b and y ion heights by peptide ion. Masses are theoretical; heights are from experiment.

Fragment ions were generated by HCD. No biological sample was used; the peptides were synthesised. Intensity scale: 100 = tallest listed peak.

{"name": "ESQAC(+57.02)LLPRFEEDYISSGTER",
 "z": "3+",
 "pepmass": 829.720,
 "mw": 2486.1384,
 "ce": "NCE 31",
 "peaks": [[175.119, 16, "y(1)"], [217.082, 2, "b(2)"], [304.162, 1, "y(2)"], [345.140, 6, "b(3)"], [405.209, 1, "y(3)"], [416.178, 6, "b(4)"], [462.231, 7, "y(4)"], [549.263, 11, "y(5)"], [576.208, 2, "b(5)"], [636.295, 46, "y(6)"], [689.292, 1, "b(6)"], [749.379, 17, "y(7)"], [794.866, 5, "y(13)(2+)"], [802.376, 2, "b(7)"], [843.392, 100, "y(14)(2+)"], [899.934, 45, "y(15)(2+)"], [912.442, 25, "y(8)"], [956.476, 42, "y(16)(2+)"], [1027.469, 11, "y(9)"], [1036.491, 53, "y(17)(2+)"], [1072.010, 56, "y(18)(2+)"], [1136.039, 7, "y(19)(2+)"], [1156.512, 6, "y(10)"], [1179.555, 2, "y(20)(2+)"], [1285.554, 3, "y(11)"], [1432.623, 4, "y(12)"], [1575.711, 2, "b(13)"]]}

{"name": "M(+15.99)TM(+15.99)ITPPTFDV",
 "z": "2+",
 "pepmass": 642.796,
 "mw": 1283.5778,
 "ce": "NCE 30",
 "peaks": [[118.086, 15, "y(1)"], [233.113, 47, "y(2)"], [249.090, 15, "b(2)"], [380.182, 7, "y(3)"], [396.126, 25, "b(3)"], [509.210, 22, "b(4)"], [578.282, 8, "y(5)"], [610.258, 55, "b(5)"], [675.335, 100, "y(6)"], [707.310, 11, "b(6)"], [804.363, 4, "b(7)"], [905.411, 11, "b(8)"], [1052.479, 5, "b(9)"]]}

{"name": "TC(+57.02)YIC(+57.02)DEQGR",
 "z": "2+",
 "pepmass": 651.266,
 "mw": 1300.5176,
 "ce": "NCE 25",
 "peaks": [[175.119, 3, "y(1)"], [232.140, 10, "y(2)"], [262.086, 91, "b(2)"], [360.199, 8, "y(3)"], [382.653, 2, "y(6)(2+)"], [425.149, 56, "b(3)"], [439.195, 1, "y(7)(2+)"], [489.242, 12, "y(4)"], [520.727, 9, "y(8)(2+)"], [538.233, 14, "b(4)"], [600.742, 17, "y(9)(2+)"], [604.269, 21, "y(5)"], [698.264, 2, "b(5)"], [764.299, 95, "y(6)"], [813.291, 2, "b(6)"], [877.383, 63, "y(7)"], [1040.447, 100, "y(8)"], [1070.392, 1, "b(8)"], [1200.477, 1, "y(9)"]]}

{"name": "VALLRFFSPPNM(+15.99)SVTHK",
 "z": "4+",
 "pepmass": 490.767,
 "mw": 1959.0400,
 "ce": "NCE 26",
 "peaks": [[147.113, 12, "y(1)"], [171.113, 38, "b(2)"], [284.172, 5, "y(2)"], [284.197, 4, "b(3)"], [286.164, 1, "y(5)(2+)"], [342.839, 2, "y(9)(3+)"], [359.681, 5, "y(6)(2+)"], [385.219, 10, "y(3)"], [424.263, 1, "b(7)(2+)"], [465.229, 8, "y(8)(2+)"], [467.779, 5, "b(8)(2+)"], [484.288, 6, "y(4)"], [513.755, 89, "y(9)(2+)"], [516.305, 3, "b(9)(2+)"], [521.929, 3, "y(13)(3+)"], [557.271, 9, "y(10)(2+)"], [564.832, 1, "b(10)(2+)"], [571.320, 21, "y(5)"], [597.319, 100, "y(15)(3+)"], [620.998, 78, "y(16)(3+)"], [621.853, 3, "b(11)(2+)"], [700.450, 2, "b(6)"], [718.355, 9, "y(6)"], [782.390, 2, "y(13)(2+)"], [832.398, 10, "y(7)"], [838.945, 8, "b(15)(2+)"], [847.519, 2, "b(7)"], [929.451, 30, "y(8)"], [934.551, 6, "b(8)"], [1026.504, 4, "y(9)"]]}